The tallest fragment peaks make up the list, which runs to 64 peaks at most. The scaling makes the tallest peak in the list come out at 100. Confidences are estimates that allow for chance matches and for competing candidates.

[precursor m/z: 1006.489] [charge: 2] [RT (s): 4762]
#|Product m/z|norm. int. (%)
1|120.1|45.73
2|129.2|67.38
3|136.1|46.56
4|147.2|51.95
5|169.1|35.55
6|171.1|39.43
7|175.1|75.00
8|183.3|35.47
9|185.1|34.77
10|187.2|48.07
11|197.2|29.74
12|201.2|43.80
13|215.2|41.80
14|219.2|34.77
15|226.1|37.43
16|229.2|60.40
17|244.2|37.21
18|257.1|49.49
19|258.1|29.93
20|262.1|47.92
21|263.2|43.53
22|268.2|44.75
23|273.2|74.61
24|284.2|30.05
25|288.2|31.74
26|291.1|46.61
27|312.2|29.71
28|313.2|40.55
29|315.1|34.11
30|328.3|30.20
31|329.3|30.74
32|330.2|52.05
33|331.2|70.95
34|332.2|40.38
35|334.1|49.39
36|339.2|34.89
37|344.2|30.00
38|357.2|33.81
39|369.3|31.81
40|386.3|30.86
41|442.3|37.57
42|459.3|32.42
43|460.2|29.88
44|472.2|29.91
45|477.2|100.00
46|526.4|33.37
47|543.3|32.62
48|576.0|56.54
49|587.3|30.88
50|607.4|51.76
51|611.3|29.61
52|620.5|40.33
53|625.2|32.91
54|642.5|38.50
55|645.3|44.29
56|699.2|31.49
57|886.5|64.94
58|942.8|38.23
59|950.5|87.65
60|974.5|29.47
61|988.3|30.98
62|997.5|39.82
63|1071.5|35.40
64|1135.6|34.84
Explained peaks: Imm-F 120.1; y1+ 147.2; b2-H2O+ 273.2; b2+ 291.1; b3-H2O+ 330.2; y3+ 331.2; y4+ 460.2; b4+ 477.2; y5+ 607.4; b6-H2O+ 645.3; y8+ 950.5; prec-H2O++ 997.5; y10+ 1135.6
Peptide candidates:
1. (+42.01)-FTGEVSLTGQPFVM(+15.99)EPSK	probable, 90%
Mods: acetylation on the N-terminus and oxidation on M14; Molecular formula: C90H138N20O30S; Calculated monoisotopic mass: 2010.9608 Da; Cleavages seen: 8 of 17; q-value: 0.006; Residues the ladder does not order: F1-T2, G3-E4, V5-T8, G9-Q10, P11-V13, P16-S17

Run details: Sample origin: Salmonella phage SPN3US. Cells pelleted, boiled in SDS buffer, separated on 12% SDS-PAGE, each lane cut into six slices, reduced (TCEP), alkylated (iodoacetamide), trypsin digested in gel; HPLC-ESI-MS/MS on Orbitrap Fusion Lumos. Experimental condition: material: cells; medium: M9CA medium with glucose. Digest: trypsin. Instrument used: Orbitrap Fusion Lumos. Low-resolution MS/MS; allow 0.5 m/z on fragment masses.